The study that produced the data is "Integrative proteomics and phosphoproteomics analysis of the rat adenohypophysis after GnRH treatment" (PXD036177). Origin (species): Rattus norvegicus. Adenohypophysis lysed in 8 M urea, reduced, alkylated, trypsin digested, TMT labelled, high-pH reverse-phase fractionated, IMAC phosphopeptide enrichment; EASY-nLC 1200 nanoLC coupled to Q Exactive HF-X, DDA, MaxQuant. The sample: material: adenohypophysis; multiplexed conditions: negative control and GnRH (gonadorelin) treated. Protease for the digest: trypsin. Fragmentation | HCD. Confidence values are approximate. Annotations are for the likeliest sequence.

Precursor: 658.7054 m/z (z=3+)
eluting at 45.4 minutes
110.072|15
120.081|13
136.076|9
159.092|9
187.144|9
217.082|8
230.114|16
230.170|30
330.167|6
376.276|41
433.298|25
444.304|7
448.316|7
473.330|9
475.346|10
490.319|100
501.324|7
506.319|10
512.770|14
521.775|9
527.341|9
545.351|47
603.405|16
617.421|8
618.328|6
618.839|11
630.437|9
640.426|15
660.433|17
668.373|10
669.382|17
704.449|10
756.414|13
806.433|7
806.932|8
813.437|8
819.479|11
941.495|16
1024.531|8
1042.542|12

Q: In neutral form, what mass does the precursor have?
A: Multiplying (m/z − 1.00728) by 3 gives a neutral mass of 1973.094 Da.

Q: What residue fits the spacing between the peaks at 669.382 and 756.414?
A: The residue mass of serine (S) is 87.032, which matches the gap of 87.032.

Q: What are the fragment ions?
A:
136.076 imm(Y)
217.082 int(DT)
230.114 int(QT)
230.170 intact tag
330.167 int(TLD)
376.276 y1
433.298 y2
490.319 y3
506.319 b2
603.405 y4
669.382 b3
704.449 y5
756.414 b4
813.437 b5
819.479 y6
941.495 b6
1024.531 b7-18
1042.542 b7

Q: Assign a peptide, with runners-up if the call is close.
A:
1. (+229.16)-YLYSGQTLDTLGGK(+229.16) [0.99]

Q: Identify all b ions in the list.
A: b2, b3, b4, b5, b6 and b7.